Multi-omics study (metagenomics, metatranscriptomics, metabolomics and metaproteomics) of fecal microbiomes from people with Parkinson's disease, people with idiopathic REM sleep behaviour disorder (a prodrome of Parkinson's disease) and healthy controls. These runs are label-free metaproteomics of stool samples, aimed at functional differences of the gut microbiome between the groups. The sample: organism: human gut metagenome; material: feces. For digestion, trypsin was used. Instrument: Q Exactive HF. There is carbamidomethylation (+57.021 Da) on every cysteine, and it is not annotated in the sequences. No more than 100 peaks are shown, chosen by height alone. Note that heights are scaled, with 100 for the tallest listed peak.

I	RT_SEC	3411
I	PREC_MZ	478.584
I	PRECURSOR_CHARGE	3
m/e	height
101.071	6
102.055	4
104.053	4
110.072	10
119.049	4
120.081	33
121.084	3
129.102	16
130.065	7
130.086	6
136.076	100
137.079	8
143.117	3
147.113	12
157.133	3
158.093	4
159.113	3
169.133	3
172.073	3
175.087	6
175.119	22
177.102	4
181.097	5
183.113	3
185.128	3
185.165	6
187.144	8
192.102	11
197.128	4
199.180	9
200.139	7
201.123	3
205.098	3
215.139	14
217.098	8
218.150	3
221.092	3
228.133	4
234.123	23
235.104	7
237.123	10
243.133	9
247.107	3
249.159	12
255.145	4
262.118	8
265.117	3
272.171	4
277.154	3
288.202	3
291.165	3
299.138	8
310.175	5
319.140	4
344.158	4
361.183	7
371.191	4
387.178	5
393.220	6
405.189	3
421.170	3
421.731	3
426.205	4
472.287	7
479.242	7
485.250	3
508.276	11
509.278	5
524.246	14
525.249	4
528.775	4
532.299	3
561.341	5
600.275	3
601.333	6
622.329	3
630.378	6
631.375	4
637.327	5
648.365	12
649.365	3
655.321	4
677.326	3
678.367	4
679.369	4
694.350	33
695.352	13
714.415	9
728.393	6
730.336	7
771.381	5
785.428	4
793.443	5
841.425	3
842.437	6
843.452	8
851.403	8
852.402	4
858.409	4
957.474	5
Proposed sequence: YTLVDGHSATTLR
Certainty: 99%
Chemical formula: C62H100N18O21 | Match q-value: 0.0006 | Observed mass: 1432.730 Da | Stretches of unproven order: Y1-T2, A9-T11
Labelled peaks:
175.119: y1
288.202: y2
561.341: y5
648.365: y6
785.428: y7
393.220: y7++
842.437: y8
421.731: y8++
957.474: y9
528.775: y10++
265.117: b2
158.093: y1-NH3
472.287: y4-H2O
272.171: y5-H2O++
247.107: b2-H2O
237.123: a2
110.072: immonium H
136.076: immonium Y
137.079: immonium Y M+1
649.365: y6 M+1